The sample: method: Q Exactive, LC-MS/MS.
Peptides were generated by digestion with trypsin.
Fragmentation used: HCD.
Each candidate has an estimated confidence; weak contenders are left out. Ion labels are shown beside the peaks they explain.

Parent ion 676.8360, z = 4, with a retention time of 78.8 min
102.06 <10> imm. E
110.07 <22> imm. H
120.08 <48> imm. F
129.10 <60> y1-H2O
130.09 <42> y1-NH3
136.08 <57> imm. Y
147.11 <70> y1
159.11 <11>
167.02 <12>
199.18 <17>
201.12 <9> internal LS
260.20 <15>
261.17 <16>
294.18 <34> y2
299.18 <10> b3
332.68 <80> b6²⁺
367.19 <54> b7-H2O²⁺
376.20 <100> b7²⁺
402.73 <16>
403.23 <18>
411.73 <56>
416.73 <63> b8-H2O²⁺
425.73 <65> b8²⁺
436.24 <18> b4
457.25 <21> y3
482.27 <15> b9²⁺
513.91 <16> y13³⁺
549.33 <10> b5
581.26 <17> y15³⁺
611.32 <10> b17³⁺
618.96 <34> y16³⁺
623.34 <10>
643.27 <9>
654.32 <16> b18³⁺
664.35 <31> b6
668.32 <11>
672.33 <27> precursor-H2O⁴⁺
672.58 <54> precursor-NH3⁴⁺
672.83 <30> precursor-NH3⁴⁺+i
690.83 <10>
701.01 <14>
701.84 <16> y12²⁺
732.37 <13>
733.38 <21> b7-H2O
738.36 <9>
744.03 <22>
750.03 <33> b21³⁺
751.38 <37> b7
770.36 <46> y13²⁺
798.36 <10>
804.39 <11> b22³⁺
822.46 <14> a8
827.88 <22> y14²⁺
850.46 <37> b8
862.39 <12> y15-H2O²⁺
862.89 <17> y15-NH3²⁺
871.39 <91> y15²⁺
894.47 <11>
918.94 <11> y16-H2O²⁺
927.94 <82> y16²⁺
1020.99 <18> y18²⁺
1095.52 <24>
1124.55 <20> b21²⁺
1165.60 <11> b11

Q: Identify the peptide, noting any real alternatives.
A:
1) AARHLDSVLSDHTRNSAEGTEYFK (confidence 0.99)

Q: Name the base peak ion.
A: Ion b7²⁺ is the peak at m/z 376.20: the first 7 residues (AARHLDS), charge 2+.